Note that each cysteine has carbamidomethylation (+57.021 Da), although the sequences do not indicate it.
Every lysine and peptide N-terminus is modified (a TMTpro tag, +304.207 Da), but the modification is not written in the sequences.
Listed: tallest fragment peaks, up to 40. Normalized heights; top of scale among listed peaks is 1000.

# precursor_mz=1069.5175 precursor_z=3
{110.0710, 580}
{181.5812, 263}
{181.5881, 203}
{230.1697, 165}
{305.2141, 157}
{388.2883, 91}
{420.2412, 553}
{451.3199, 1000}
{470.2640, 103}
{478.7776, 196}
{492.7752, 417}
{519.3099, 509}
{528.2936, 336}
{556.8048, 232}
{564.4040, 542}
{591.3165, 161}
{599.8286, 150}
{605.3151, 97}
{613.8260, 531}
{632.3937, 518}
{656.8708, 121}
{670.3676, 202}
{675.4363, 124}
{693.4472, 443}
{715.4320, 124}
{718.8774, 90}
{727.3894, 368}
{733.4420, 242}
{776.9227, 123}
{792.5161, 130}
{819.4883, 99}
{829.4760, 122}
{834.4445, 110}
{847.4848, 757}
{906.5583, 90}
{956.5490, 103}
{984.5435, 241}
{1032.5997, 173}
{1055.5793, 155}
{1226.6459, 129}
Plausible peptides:
#1 DVITNHAGNINVNS(+79.97)ENGS(+79.97)NVEIK - firm
Elemental formula: C116[13C]14H216N34[15N]4O51P2
Precursor mass error: +0.1 ppm
Explained intensity: 85%
Backbone bonds with an ion: 17 of 22
Source protein: RNA-binding protein, putative (PF3D7_1110400, Q8IIQ7)
Neutral mass: 3205.531 Da
Assignments: 110.0710 (imm(H)), 305.2141 (whole tag), 420.2412 (b1+), 451.3199 (y1+), 492.7752 (b6++), 519.3099 (b2+), 528.2936 (b7++), 556.8048 (b8++), 564.4040 (y2+), 605.3151 (b9-NH3++), 613.8260 (b9++), 632.3937 (b3+), 670.3676 (b10++), 675.4363 (y3-H2O+), 693.4472 (y3+), 715.4320 (b4-H2O+), 718.8774 (b11-NH3++), 727.3894 (b11++), 733.4420 (b4+), 776.9227 (b12++), 792.5161 (y4+), 819.4883 (a5+), 829.4760 (b5-H2O+), 847.4848 (b5+), 906.5583 (y5+), 956.5490 (a6+), 984.5435 (b6+), 1032.5997 (y7-H3PO4+), 1055.5793 (b7+), 1226.6459 (b9+)

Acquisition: The sample under study is from Plasmodium falciparum 3D7. Conditions of this sample: strain: 3D7; material: schizonts; treatment: compound 2 for 2 h then washout for 15 min; extract: phosphopeptides (SMOAC TiO2 and Fe-NTA), high pH reversed-phase fraction; tmt mix: PKG-GFP control, pkg T695A and pkg T695E lines (rapamycin treated), 3 biological x 2 technical replicates; fraction: 4. Digestion was done with trypsin. MS2 spectra: HCD, acquired on Orbitrap Eclipse.